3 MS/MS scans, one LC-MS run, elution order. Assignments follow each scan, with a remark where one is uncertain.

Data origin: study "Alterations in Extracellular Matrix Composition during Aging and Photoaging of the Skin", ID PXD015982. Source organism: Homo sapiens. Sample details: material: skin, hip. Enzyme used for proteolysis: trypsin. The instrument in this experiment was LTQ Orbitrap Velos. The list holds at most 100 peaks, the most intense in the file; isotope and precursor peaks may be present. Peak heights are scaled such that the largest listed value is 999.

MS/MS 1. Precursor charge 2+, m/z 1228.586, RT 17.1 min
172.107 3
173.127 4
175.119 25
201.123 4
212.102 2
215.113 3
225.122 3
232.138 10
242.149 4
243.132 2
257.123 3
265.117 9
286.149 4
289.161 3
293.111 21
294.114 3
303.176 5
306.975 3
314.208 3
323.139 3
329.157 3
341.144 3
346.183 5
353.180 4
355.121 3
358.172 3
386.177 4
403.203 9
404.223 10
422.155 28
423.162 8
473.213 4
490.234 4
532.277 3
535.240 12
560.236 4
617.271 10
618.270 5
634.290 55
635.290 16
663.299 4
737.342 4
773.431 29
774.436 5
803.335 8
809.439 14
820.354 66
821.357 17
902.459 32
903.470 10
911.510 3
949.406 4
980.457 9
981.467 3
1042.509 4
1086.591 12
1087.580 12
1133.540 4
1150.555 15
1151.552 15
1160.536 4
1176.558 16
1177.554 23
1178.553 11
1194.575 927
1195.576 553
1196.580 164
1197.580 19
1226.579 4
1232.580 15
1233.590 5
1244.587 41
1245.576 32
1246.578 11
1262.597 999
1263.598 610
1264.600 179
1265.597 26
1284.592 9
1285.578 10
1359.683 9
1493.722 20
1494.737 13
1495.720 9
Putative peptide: KEAAM(ox)WETLSVTGVDKEMMQR (confidence 0.60); none of these (confidence 0.40)
Fragment matches: 173.127 (int(LS-CO)), 175.119 (y1), 201.123 (int(LS)), 286.149 (y2-NH3), 303.176 (y2), 1176.558 (y10-H2O), 1177.554 (y10-NH3), 1178.553 (y10-NH3 isotope), 1194.575 (y10), 1195.576 (y10 isotope), 1196.580 (precursor-CH4SO^2+), 1244.587 (b11-H2O), 1262.597 (b11), 1263.598 (b11 isotope), 1264.600 (b11 2nd isotope), 1265.597 (b11 3rd isotope), 1493.722 (y13), 1494.737 (y13 isotope)

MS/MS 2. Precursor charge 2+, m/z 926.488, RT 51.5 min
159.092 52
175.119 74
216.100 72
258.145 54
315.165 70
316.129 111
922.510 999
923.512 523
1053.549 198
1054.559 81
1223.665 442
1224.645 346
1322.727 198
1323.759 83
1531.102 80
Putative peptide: SGLGSQVGLMPGSVGPVGPR (confidence 0.90)
Modified residues: none
Fragment matches: 175.119 (y1), 216.100 (int(SQ)), 258.145 (b3), 315.165 (b4), 922.510 (y10), 923.512 (y10 isotope), 1053.549 (y11), 1054.559 (y11 isotope), 1223.665 (y13), 1322.727 (y14)

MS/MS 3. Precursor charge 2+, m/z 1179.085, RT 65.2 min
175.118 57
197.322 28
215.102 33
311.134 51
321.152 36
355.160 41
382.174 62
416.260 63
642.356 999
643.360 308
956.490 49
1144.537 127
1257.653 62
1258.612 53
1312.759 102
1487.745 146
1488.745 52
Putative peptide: EAQASGLNVVMLGMAGADPEQLR (confidence 0.90)
Modified residues: none
Fragment matches: 175.118 (y1), 311.134 (b3-H2O), 355.160 (int(PEQ)), 382.174 (b4-H2O), 416.260 (y3), 642.356 (y5), 643.360 (y5 isotope), 956.490 (y9), 1144.537 (y11), 1487.745 (y14), 1488.745 (y14 isotope)